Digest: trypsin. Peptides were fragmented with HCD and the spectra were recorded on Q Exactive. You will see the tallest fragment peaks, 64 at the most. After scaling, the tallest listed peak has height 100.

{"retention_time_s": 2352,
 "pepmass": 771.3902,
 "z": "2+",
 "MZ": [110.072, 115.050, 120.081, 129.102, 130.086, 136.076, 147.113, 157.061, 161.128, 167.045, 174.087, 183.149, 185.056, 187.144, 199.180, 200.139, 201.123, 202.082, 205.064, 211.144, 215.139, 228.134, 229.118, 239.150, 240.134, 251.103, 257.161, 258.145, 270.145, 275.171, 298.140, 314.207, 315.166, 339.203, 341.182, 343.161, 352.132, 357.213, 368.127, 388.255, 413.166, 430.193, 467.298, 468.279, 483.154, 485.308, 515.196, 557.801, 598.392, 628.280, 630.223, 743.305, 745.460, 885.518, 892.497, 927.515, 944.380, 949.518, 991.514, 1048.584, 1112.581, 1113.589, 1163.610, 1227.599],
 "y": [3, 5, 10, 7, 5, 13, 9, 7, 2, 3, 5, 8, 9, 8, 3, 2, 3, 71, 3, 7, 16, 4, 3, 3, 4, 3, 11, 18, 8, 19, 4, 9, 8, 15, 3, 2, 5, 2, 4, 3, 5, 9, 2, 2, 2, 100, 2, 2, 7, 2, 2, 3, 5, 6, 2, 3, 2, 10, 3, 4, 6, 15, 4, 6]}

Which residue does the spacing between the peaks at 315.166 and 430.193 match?
The gap amounts to 115.027; the matching residue is aspartate (D) at residue mass 115.027.

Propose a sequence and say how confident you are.
SNLDYGM[+15.9949]FIPIQK (prob. 0.99)

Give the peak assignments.
immonium F	120.081
y1-H2O+	129.102
y1-NH3+	130.086
immonium Y	136.076
y1+	147.113
a2+	174.087
int. IP-CO	183.149
b2-NH3+	185.056
int. NL-CO	200.139
int. LD-CO	201.123
b2+	202.082
int. GM[+15.9949]	205.064
int. IP	211.144
int. NL	228.134
int. LD	229.118
y2-H2O+	257.161
y2-NH3+	258.145
y2+	275.171
b3-NH3+	298.140
b3+	315.166
int. PIQ	339.203
int. NLD	343.161
int. GM[+15.9949]F	352.132
int. YGM[+15.9949]	368.127
y3+	388.255
b4-NH3+	413.166
b4+	430.193
y4-H2O+	467.298
y4-NH3+	468.279
int. DYGM[+15.9949]	483.154
y4+	485.308
int. YGM[+15.9949]F	515.196
y5+	598.392
y6+	745.460
y8-CH4SO+	885.518
y7+	892.497
b8+	944.380
y8+	949.518
y9-CH4SO+	1048.584
y9+	1112.581
y10-CH4SO+	1163.610
y10+	1227.599

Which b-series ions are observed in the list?
b2, b3, b4 and b8.

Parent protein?
Aminotransferase (dapL2, L7VT25, Thermoclostridium stercorarium), residues 264 to 276.

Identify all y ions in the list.
y1, y2, y3, y4, y5, y6, y7, y8, y9 and y10.